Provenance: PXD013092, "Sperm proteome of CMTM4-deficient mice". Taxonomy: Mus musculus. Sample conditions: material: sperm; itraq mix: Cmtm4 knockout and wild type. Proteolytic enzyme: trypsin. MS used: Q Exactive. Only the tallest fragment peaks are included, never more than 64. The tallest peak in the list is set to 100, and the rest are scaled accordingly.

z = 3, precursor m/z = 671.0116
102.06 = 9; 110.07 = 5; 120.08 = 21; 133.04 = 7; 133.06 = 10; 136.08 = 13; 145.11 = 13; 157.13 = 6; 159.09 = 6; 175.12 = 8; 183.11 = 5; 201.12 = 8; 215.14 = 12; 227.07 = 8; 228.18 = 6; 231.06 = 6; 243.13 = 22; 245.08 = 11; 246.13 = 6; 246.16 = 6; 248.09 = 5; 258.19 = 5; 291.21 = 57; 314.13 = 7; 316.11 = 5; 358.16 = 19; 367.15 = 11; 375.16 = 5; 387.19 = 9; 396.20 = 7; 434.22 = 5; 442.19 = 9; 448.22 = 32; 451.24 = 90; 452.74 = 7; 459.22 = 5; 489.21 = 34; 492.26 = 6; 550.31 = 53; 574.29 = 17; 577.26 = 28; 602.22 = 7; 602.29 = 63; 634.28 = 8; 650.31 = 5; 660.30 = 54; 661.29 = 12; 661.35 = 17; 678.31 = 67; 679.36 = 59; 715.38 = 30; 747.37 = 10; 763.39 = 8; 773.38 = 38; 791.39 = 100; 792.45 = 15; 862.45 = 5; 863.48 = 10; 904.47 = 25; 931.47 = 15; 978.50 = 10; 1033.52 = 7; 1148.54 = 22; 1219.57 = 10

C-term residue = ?
Lysine (K)

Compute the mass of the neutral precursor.
The calculation (m/z − 1.00728) × 3 returns 2010.013 Da.

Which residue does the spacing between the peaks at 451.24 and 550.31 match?
The gap amounts to 99.07; the matching residue is valine (V) at residue mass 99.07.

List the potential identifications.
#1 [iTRAQ4plex]-TSDETLLEDAIEVC[Carbamidomethyl]K[iTRAQ4plex] - 99%

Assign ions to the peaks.
791.39 b6+, 451.24 y2+, 678.31 b5+, 679.36 y4+, 291.21 y1+, 660.30 b5-H2O+, 550.31 y3+, 773.38 b6-H2O+, 448.22 b3+, 577.26 b4+, 904.47 b7+, 243.13 internal LE, 1148.54 b9+, 358.16 internal LED, 661.35 y4-H2O+, 792.45 y5+, 145.11 intact tag, 215.14 internal TL, 245.08 internal DE, 978.50 y7+, 863.48 y6+, 1219.57 b10+, 102.06 immonium E, 763.39 a6+, 227.07 internal DE-H2O, 1033.52 b8+, 133.04 immonium C(cam), 246.16 b1+, 434.22 y2-NH3+, 650.31 a5+, 316.11 internal EDA

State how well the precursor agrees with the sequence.
Compared with the calculated m/z (671.0096), the error amounts to +2.9 ppm.

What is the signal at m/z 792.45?
The identity of the m/z 792.45 peak is y5+: the last 5 residues (IEVCK), charge 1+.